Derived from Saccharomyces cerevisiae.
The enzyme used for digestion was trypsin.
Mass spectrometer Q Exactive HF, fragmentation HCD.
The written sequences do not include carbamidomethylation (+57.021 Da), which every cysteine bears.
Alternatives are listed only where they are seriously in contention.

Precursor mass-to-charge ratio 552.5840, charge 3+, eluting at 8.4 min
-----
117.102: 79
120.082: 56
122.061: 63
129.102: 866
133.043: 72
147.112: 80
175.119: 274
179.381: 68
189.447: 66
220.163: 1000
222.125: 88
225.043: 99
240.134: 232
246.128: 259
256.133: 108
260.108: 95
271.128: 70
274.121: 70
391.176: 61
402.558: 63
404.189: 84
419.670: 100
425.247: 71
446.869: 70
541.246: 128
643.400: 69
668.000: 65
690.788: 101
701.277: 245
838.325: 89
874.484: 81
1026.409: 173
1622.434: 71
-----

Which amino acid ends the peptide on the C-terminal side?
Arginine, written R.

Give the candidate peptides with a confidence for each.
1. EKVCISTHCHNDR (0.99)

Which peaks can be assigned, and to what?
Imm-C(cam) (133.04); y_1 (175.12); b_2-18 (240.13); y_4^2+ (271.13); y_3 (404.19); y_6^2+ (419.67); y_4 (541.25); y_11-18^2+ (690.79); y_5 (701.28); y_6 (838.33); y_8 (1026.41)

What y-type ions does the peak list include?
y1, y3, y4, y5, y6 and y8.